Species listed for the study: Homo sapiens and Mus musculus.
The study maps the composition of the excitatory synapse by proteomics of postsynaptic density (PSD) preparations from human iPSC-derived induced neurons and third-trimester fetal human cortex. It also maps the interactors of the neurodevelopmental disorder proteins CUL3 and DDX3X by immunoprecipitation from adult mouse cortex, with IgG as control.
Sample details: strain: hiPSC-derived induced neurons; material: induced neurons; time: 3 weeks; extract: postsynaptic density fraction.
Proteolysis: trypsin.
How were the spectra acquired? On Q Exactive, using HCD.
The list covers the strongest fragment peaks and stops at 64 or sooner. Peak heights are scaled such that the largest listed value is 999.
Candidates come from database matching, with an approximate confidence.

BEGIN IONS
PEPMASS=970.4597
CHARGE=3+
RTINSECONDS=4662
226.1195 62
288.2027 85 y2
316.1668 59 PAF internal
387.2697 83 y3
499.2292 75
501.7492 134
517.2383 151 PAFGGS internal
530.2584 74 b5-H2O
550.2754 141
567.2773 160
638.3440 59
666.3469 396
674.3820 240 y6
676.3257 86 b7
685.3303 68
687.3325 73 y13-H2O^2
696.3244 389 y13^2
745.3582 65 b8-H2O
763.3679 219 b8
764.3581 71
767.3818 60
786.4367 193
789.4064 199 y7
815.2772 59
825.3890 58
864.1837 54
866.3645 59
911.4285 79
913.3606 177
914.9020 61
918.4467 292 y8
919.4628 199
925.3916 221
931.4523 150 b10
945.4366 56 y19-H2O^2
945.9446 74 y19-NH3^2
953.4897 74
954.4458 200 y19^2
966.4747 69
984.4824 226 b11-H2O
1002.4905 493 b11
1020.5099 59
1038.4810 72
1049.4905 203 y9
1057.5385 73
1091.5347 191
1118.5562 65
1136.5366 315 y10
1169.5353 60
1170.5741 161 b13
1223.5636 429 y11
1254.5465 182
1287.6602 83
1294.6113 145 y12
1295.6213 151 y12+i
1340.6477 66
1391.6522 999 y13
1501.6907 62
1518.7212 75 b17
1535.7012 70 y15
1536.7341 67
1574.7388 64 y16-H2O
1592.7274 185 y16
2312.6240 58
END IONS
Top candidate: SPYSLGASPAAPAFGGSPASSMEDASEVIR
Match probability: 0.98
Modified residues: none
Molecular formula: C125H193N33O45S
Theoretical neutral mass: 2908.3549 Da
Error: +0.8 ppm
Matched intensity: 63%
Protein: Kinesin-like protein KIF21B (KIF21B, O75037)
Species: Homo sapiens
Precursor neutral mass: 2908.357 Da
Residues the ladder does not order: S1-A7, P9-A10, P12-A13, G16-S17, A25-E27, I29-R30